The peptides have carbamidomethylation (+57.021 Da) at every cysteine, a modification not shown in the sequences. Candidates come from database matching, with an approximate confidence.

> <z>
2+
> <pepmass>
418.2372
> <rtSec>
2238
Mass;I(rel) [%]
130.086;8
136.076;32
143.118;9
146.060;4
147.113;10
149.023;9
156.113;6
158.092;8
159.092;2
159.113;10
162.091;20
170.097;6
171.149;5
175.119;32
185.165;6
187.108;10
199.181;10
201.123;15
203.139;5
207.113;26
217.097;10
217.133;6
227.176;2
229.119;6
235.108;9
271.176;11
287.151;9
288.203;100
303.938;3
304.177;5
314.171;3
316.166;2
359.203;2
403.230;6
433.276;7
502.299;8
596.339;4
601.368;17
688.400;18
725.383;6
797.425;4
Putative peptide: FSVVDIR [99%]
Chemical formula: C38H62N10O11
Theoretical neutral mass: 834.4600 Da
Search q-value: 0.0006
Cleavage: one end was not made by the enzyme
Order not fixed by the main ion series: none
Labelled peaks:
mz,ion
175.119,y(1)
288.203,y(2)
403.230,y(3)
502.299,y(4)
601.368,y(5)
688.400,y(6)
235.108,b(2)
158.092,y(1)-17
271.176,y(2)-17
217.097,b(2)-18
316.166,b(3)-18
207.113,a(2)
159.113,internal SV-28
187.108,internal SV
201.123,internal DI-28
229.119,internal DI
314.171,internal VVD

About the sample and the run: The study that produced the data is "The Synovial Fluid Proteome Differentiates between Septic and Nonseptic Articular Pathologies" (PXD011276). The analysed material came from Equus caballus. Sample details: material: synovial fluid; health: osteochondrosis; extract: ProteoMiner low-abundance protein enrichment, on-bead tryptic digest. Digest: trypsin. The data come from Q Exactive.